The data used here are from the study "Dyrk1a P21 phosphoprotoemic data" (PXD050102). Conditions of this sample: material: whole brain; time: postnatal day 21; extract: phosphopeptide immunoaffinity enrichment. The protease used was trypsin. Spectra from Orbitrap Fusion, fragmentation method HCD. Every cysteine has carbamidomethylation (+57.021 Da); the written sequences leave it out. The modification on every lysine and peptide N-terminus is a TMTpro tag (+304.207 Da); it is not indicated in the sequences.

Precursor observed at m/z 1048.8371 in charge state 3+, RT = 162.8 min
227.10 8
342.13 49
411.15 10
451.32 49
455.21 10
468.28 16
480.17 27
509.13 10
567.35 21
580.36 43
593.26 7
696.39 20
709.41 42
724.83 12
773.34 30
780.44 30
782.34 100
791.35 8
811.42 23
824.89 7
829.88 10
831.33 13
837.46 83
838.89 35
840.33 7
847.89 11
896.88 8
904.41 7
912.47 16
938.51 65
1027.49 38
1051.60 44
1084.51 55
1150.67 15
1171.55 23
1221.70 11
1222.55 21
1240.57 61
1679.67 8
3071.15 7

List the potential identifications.
YVEDTDGSS(+79.97)PEDLMAVLTGAEEK [very high]

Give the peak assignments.
227.10 → internal PE
342.13 → internal PED
451.32 → y1
455.21 → internal PEDL
468.28 → b1
509.13 → internal S(+79.97)PED
567.35 → b2
580.36 → y2
696.39 → b3
709.41 → y3
780.44 → y4
811.42 → b4
837.46 → y5
912.47 → b5
938.51 → y6
1027.49 → b6
1051.60 → y7
1084.51 → b7
1150.67 → y8
1171.55 → b8
1221.70 → y9
1240.57 → b9-H3PO4
1679.67 → b12

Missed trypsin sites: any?
No site was missed.